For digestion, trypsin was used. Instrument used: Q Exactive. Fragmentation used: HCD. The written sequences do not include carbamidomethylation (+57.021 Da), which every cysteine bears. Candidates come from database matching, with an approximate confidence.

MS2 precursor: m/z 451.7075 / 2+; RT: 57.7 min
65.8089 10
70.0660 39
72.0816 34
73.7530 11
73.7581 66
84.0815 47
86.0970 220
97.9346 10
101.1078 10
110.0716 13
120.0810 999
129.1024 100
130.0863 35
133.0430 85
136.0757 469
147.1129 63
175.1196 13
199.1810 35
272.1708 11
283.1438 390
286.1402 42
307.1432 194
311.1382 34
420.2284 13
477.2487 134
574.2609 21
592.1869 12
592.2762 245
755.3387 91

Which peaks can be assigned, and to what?
F immonium = 120.0810, Y immonium = 136.0757, a2+ = 283.1438, y5+ = 592.2762, L/I immonium = 86.0970, y2+ = 307.1432, y4+ = 477.2487, y1-H2O+ = 129.1024, y6+ = 755.3387, C(cam) immonium = 133.0430, y1+ = 147.1129, K-NH3 immonium = 84.0815, internal DGL = 286.1402, y1-NH3+ = 130.0863, b2+ = 311.1382, y5-H2O+ = 574.2609, y3+ = 420.2284, K immonium = 101.1078

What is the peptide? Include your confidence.
1) FYDGLCK (0.99)

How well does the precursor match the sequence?
The expected m/z is 451.7075, making the error +0.1 ppm.